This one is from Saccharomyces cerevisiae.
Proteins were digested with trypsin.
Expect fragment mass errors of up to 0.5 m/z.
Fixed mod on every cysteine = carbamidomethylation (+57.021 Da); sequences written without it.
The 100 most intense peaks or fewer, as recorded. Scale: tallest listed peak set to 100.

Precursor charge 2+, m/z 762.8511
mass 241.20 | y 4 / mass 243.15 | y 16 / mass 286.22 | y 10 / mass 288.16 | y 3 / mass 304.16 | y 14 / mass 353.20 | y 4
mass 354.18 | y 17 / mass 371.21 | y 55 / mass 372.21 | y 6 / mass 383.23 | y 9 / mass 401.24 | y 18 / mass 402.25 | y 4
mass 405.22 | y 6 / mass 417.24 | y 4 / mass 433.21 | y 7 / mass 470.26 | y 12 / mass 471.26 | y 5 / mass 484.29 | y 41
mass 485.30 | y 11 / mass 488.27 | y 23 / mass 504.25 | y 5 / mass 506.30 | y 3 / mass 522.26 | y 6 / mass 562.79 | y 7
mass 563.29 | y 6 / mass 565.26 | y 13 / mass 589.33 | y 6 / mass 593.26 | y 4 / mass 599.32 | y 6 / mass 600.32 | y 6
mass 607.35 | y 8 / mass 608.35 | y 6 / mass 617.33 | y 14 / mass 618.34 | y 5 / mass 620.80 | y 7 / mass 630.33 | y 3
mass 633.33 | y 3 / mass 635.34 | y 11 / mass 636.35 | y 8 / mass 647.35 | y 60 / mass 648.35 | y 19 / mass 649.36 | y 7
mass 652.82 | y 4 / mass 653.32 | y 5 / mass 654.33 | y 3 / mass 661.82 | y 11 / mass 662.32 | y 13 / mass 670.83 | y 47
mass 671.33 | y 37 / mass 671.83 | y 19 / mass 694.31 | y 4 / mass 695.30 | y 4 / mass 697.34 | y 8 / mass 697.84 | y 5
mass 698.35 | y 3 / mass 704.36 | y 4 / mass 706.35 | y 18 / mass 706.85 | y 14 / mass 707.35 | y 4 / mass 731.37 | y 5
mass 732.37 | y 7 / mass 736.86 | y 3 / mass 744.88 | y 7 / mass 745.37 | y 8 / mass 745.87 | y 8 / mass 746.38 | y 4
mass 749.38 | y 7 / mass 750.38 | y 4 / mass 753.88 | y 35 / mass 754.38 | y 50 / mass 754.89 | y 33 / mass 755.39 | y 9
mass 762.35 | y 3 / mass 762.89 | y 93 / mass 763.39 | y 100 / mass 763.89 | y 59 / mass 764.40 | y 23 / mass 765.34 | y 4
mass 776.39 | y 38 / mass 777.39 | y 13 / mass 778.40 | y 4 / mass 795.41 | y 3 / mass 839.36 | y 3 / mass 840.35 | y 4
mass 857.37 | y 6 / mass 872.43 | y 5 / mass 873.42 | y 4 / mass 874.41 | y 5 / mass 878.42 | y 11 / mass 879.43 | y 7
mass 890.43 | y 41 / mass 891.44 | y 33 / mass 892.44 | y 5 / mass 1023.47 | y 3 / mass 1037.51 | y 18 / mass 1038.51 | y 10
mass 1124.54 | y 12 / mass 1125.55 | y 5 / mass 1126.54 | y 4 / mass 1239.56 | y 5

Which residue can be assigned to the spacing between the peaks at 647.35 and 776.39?
gap=129.04; residue=glutamate (E); residue mass=129.04

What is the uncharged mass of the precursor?
The m/z less the proton mass (1.00728), all multiplied by 2, is 1523.688 Da.

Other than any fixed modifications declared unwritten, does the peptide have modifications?
No, nothing to report.

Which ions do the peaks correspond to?
243.15 is y2, 371.21 is y3, 484.29 is y4, 647.35 is y5, 776.39 is y6, 890.43 is y7, 1037.51 is y8, 1124.54 is y9, 562.79 is y9^2+, 1239.56 is y10, 670.83 is y11^2+, 706.35 is y12^2+, 286.22 is b3, 401.24 is b4, 488.27 is b5, 635.34 is b6, 749.38 is b7, 878.42 is b8, 353.20 is y3-18, 354.18 is y3-17, 630.33 is y5-17, 872.43 is y7-18, 383.23 is b4-18, 470.26 is b5-18, 617.33 is b6-18, 731.37 is b7-18, 732.37 is b7-17, 1023.47 is b9-18, 607.35 is a6, 753.88 is precursor-18^2+, 372.21 is y3 13C, 402.25 is b4 13C, 485.30 is y4 13C, 618.34 is b6-18 13C, 648.35 is y5 13C, 750.38 is b7 13C, 777.39 is y6 13C, 879.43 is b8 13C, 1038.51 is y8 13C, 1125.55 is y9 13C

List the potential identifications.
LATDSFNEYIQSH, probability 0.99

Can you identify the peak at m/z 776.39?
The m/z 776.39 peak is y6, meaning the last 6 residues (EYIQSH), charge 1+.

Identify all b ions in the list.
b3, b4, b5, b6, b7 and b8.

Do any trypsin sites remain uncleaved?
No, none.